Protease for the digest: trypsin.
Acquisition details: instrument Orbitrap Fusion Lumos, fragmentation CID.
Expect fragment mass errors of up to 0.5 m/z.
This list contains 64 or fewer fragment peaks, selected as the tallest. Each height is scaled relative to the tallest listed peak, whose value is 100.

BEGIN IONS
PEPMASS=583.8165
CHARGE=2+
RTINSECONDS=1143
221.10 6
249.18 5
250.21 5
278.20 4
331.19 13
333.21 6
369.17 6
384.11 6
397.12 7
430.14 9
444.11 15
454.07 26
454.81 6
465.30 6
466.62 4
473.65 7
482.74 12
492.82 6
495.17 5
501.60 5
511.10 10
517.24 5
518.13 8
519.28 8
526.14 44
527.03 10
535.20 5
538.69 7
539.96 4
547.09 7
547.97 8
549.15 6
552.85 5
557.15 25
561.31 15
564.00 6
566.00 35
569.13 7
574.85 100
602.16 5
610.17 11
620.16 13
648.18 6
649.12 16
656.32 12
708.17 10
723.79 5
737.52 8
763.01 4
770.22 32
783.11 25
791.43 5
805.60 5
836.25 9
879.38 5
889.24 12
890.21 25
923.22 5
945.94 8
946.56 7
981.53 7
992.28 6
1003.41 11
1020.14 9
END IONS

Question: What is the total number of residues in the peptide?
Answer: 11 residues.

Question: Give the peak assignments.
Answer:
331.19	y3
397.12	b4
444.11	y4
454.07	y8^2+
482.74	y9^2+
511.10	b5
526.14	y10^2+
557.15	y5
574.85	precursor-H2O^2+
610.17	b6
656.32	y6
770.22	y7
836.25	b8
992.28	b10

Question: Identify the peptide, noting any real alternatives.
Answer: DSGHNVIIGVR
Probability: 0.99

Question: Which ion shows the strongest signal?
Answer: The ion at m/z 574.85 is precursor-H2O^2+, corresponding to the whole peptide after loss of water.

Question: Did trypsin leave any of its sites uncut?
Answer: Zero missed sites.

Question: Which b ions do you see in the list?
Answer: b4, b5, b6, b8 and b10.

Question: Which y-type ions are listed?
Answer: y3, y4, y5, y6, y7, y8, y9 and y10.